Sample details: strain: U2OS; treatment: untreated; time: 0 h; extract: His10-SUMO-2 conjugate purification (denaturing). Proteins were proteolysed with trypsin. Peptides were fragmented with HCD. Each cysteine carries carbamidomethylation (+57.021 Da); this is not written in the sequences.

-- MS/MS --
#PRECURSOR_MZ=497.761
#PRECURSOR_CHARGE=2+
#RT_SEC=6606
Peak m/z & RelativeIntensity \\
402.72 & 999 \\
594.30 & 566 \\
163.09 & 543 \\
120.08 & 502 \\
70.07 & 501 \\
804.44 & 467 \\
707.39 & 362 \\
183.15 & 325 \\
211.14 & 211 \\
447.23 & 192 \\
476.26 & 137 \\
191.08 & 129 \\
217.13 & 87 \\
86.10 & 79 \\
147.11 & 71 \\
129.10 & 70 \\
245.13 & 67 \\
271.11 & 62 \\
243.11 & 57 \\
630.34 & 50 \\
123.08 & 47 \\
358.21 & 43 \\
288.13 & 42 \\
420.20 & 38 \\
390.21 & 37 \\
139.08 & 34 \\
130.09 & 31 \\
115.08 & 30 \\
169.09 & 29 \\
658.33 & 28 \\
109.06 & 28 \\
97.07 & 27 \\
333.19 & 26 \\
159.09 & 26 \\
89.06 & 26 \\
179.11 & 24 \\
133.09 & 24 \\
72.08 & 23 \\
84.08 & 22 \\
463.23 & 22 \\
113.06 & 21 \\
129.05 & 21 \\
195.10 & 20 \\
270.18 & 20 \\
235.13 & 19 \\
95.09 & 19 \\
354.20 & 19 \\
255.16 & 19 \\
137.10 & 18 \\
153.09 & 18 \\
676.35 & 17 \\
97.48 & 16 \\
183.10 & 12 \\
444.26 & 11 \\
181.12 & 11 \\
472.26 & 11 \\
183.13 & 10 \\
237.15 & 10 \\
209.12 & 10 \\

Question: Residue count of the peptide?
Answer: Its length is 8 residues.

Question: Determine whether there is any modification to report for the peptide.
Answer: Yes - carbamylation on the N-terminus.

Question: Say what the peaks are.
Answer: immonium P 70.07, immonium K-NH3 84.08, immonium L/I 86.10, immonium F 120.08, y1-H2O 129.10, y1-NH3 130.09, y1 147.11, immonium W 159.09, a1 163.09, internal PL-CO 183.15, b1 191.08, internal PL 211.14, b2 288.13, y2 333.19, y6 2+ 354.20, internal PLF 358.21, y3 390.21, y7 2+ 402.72, y4 447.23, internal PLFGG 472.26, y5 594.30, internal PLFGGW 658.33, y6 707.39, y7 804.44

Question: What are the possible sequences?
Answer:
- [Carbamyl]-FPLFGGWK	99%

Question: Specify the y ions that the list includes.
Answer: y1, y2, y3, y4, y5, y6 and y7.

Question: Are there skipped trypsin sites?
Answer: It has none.

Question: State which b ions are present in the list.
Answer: b1 and b2.

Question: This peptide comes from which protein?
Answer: Dolichyl-diphosphooligosaccharide--protein glycosyltransferase subunit 1 (RPN1, P04843), residues 320 to 327.